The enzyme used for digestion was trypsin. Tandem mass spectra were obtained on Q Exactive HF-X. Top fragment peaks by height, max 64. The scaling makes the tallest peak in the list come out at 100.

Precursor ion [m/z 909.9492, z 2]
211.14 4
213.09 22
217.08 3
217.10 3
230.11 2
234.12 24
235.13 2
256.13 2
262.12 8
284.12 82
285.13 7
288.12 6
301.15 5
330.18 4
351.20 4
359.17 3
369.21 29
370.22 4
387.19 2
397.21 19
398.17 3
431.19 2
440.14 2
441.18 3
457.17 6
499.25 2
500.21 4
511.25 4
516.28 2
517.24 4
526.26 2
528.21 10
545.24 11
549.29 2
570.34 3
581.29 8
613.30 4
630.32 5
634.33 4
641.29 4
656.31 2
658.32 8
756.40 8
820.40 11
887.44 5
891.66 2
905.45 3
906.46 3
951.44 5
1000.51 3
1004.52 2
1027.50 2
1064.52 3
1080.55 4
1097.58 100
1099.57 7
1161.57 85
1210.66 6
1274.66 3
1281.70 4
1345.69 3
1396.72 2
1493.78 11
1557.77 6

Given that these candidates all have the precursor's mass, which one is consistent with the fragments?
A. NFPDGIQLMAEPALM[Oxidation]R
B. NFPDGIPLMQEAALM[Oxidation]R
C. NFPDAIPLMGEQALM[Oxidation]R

Answer: C (NFPDAIPLMGEQALM[Oxidation]R). In terms of matched b and y ions, the counts are 4 for A, 4 for B and 13 for C.

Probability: 99%
Ion assignments: 234.12 a2 | 262.12 b2 | 359.17 b3 | 397.21 int. PDAI | 431.19 int. FPDA | 457.17 b4-NH3 | 517.24 a5 | 528.21 b5-NH3 | 545.24 b5 | 549.29 y10-CH4SO(2+) | 581.29 y10(2+) | 630.32 a6 | 634.33 y5 | 641.29 b6-NH3 | 656.31 int. PLMGEQ | 658.32 b6 | 756.40 y7-CH4SO | 820.40 y7 | 887.44 y8-CH4SO | 951.44 y8 | 1064.52 y9 | 1097.58 y10-CH4SO | 1161.57 y10 | 1210.66 y11-CH4SO | 1274.66 y11 | 1281.70 y12-CH4SO | 1345.69 y12 | 1396.72 y13-CH4SO | 1493.78 y14-CH4SO | 1557.77 y14